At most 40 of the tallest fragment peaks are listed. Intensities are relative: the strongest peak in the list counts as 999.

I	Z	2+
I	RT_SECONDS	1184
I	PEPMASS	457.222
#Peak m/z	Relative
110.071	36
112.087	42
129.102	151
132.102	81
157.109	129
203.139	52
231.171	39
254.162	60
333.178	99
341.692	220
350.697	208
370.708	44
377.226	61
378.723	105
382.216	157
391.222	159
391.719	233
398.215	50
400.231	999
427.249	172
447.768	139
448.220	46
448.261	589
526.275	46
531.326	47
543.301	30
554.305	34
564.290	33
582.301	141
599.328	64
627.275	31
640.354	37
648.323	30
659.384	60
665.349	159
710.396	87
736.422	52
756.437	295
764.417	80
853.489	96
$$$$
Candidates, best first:
  QPASSSSHL (0.45)
  something else (0.55)
Measured neutral mass: 912.429 Da
Interpreted peaks: y1 132.10, b7-H2O 627.28, precursor-H2O++ 448.22, imm(H) 110.07

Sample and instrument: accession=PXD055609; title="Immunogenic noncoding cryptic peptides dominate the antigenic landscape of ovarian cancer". The origin of the sample is Homo sapiens. Experimental condition: clinical group: metastatic ovarian cancer; extract: HLA class I immunopeptidome. The analysis was done without digesting the sample with a protease. Fragmentation by HCD; spectra measured on Orbitrap Eclipse.